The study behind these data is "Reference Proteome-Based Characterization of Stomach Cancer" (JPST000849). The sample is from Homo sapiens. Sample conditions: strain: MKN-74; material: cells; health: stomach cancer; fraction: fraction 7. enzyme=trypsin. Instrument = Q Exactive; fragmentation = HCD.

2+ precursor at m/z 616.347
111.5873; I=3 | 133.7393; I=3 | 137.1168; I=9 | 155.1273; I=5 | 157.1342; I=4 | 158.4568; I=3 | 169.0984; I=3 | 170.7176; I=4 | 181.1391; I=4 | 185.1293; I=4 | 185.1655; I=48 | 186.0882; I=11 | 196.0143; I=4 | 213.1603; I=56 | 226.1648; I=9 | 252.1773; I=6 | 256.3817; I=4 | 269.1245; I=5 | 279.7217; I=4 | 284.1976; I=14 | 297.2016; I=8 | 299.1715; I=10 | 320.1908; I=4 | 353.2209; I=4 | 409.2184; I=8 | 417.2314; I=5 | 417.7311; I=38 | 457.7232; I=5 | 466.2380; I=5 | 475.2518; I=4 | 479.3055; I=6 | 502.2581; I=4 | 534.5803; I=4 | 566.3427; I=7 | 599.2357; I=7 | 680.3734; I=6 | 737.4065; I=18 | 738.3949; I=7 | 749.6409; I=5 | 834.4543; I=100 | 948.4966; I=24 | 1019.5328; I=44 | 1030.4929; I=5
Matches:
  VLANPGNSQVAR(+6)	near certain, 99%
Modified residues: a heavy SILAC label on R12 | Molecular formula: C45[13C]6H88N18O17 | Monoisotopic mass: 1230.6776 Da | Intensity explained: 79% | Backbone bonds with an ion: 9 of 11 | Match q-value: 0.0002
Identified fragments: 834.4543 -> y8, 213.1603 -> b2, 185.1655 -> a2, 1019.5328 -> y10, 417.7311 -> y8^2, 948.4966 -> y9, 737.4065 -> y7, 284.1976 -> b3, 186.0882 -> int. AN, 299.1715 -> int. LAN, 409.2184 -> y8-NH3^2, 566.3427 -> y5, 680.3734 -> y6, 252.1773 -> y2, 479.3055 -> y4, 269.1245 -> int. NPG, 466.2380 -> y9-NH3^2, 181.1391 -> y1, 185.1293 -> int. LA, 157.1342 -> int. LA-CO